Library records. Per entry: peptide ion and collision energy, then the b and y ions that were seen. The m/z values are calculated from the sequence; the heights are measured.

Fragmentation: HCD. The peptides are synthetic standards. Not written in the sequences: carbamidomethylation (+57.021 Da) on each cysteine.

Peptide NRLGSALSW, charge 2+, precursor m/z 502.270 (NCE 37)
205.097 100 y1+
271.151 9 b2+
292.129 55 y2+
384.235 2 b3+
441.257 3 b4+
528.289 11 b5+
599.326 65 b6+
712.410 37 b7+
799.442 23 b8+

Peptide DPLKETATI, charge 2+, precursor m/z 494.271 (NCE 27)
132.102 100 y1+
213.087 21 b2+
233.150 95 y2+
304.187 2 y3+
326.171 18 b3+
342.682 3 b6++
378.200 9 b7++
405.234 2 y4+
428.724 23 b8++
436.758 18 y8++
454.266 10 b4+
534.277 1 y5+
583.309 12 b5+
662.372 25 y6+
684.356 23 b6+
755.393 81 b7+
775.456 19 y7+
856.441 66 b8+

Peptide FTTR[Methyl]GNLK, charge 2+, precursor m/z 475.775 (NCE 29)
147.113 70 y1+
249.123 15 b2+
260.197 18 y2+
346.180 8 b6++
351.716 7 y6++
402.240 30 y7++
431.261 11 y4+
520.288 5 b4+
577.309 4 b5+
601.378 4 y5+
691.352 87 b6+
702.426 44 y6+
803.473 38 y7+
804.436 100 b7+

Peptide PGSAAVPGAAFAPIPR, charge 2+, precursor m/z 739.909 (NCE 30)
155.081 2 b2+
242.114 6 b3+
272.172 1 y2+
313.151 6 b4+
384.188 29 b5+
482.309 2 y4+
483.256 20 b6+
498.785 2 y10++
700.414 2 y6+
771.451 2 y7+
899.510 3 y9+
996.562 100 y10+
1095.631 8 y11+
1166.668 4 y12+

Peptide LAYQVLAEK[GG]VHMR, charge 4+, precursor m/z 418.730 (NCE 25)
175.119 5 y1+
185.128 9 b2+
306.159 10 y2+
328.840 2 y7+++
348.192 5 b3+
366.534 4 y8+++
392.716 12 y5++
442.243 2 y10+++
443.218 23 y3+
457.237 17 y6++
476.250 27 b4+
492.756 100 y7++
496.598 4 y11+++
520.277 2 y12+++
542.287 16 y4+
549.298 45 y8++
575.319 21 b5+
598.832 17 y9++
662.861 6 y10++
784.425 10 y5+
913.467 5 y6+
984.504 3 y7+

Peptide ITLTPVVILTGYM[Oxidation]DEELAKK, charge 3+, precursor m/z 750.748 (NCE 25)
147.113 3 y1+
215.139 42 b2+
275.208 2 y2+
328.223 2 b3+
346.245 2 y3+
429.271 15 b4+
459.329 2 y4+
650.808 2 y11++
707.350 2 y12++
717.414 3 y6+
763.892 4 y13++
813.426 7 y14++
832.441 2 y7+
837.544 2 b8+
862.961 3 y15++
911.487 100 y16++
962.011 37 y17++
979.477 2 y8+
1018.553 64 y18++
1069.077 28 y19++
1142.540 3 y9+
1199.561 8 y10+
1300.609 7 y11+
1413.693 4 y12+
1526.777 2 y13+

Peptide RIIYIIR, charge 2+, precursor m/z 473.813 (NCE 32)
175.119 100 y1+
270.192 4 b2+
288.203 6 y2+
383.277 10 b3+
401.287 6 y3+
546.340 45 b4+
564.350 20 y4+
659.424 93 b5+
677.434 51 y5+
772.508 39 b6+
790.519 54 y6+